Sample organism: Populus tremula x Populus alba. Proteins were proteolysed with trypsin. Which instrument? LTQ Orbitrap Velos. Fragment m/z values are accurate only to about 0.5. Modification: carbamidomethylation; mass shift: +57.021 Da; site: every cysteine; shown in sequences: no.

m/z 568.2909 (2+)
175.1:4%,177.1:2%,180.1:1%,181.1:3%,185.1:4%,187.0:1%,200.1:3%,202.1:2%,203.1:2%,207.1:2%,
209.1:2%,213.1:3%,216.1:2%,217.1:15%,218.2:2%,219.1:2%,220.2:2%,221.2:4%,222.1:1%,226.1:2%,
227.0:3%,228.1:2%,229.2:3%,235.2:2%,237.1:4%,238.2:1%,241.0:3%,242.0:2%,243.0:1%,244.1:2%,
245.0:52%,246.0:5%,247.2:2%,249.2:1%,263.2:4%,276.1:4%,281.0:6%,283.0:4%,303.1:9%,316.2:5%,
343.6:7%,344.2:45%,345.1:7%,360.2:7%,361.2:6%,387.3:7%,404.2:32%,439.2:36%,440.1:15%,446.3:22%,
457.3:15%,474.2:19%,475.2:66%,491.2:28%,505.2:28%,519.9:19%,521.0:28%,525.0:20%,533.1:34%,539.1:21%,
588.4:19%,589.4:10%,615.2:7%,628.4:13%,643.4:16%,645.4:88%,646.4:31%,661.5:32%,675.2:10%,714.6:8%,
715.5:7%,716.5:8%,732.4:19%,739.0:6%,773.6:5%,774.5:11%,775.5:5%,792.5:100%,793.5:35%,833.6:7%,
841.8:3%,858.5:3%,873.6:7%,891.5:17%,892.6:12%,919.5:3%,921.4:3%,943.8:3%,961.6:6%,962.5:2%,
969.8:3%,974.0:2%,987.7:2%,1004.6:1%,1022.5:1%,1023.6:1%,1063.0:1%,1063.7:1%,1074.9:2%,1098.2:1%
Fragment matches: 175.1 y1 | 303.1 y2 | 404.2 y3 | 475.2 y4 | 588.4 y5 | 645.4 y6 | 792.5 y7 | 891.5 y8 | 446.3 y8(2+) | 245.0 b2 | 344.2 b3 | 491.2 b4 | 661.5 b6 | 732.4 b7 | 833.6 b8 | 961.6 b9 | 457.3 y4-18 | 628.4 y6-17 | 774.5 y7-18 | 873.6 y8-18 | 227.0 b2-18 | 474.2 b4-17 | 643.4 b6-18 | 217.1 a2 | 316.2 a3 | 589.4 y5+i | 646.4 y6+i | 793.5 y7+i | 892.6 y8+i | 962.5 b9+i
Peptide: DEVFGLATQR (confidence 0.99)
Elemental formula: C49H78N14O17 | Precursor mass error: +0.3 ppm | Share of listed intensity explained: 64% | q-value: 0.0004 | Residues whose order the peaks leave open: D1-E2